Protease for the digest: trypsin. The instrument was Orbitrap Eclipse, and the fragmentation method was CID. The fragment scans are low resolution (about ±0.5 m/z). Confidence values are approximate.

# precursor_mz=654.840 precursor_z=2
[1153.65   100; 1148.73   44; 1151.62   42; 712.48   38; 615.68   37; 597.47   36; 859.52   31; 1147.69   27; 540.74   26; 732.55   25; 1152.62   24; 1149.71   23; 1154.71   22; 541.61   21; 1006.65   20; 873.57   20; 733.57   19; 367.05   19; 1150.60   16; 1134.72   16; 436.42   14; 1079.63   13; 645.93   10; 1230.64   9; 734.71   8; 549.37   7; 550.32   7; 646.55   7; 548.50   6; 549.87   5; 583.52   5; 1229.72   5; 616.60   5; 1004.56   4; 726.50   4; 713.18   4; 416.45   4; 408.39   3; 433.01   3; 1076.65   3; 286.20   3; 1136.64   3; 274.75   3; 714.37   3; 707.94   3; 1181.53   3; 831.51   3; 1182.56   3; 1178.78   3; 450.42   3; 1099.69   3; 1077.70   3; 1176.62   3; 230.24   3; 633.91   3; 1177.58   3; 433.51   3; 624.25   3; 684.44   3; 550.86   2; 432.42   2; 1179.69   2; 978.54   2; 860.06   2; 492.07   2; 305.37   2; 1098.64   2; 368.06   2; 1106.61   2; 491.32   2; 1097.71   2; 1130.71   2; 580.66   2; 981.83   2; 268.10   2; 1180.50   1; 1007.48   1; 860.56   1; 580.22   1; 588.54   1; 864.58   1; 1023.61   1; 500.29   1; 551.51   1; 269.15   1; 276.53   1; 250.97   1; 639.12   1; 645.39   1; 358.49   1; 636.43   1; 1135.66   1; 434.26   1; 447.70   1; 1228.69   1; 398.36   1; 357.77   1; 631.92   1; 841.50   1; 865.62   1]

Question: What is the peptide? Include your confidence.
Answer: {"[+304.2071]-MFEFFQR": "99%"}

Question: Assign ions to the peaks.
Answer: 286.20 = y2-NH3, 408.39 = a1, 432.42 = y3-H2O, 436.42 = b1, 450.42 = y3, 583.52 = b2, 597.47 = y4, 645.93 = p-H2O++, 684.44 = a3, 712.48 = b3, 726.50 = y5, 859.52 = b4, 873.57 = y6, 1006.65 = b5, 1007.48 = b5 13C, 1134.72 = b6, 1135.66 = b6 13C

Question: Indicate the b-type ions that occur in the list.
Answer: b1, b2, b3, b4, b5 and b6.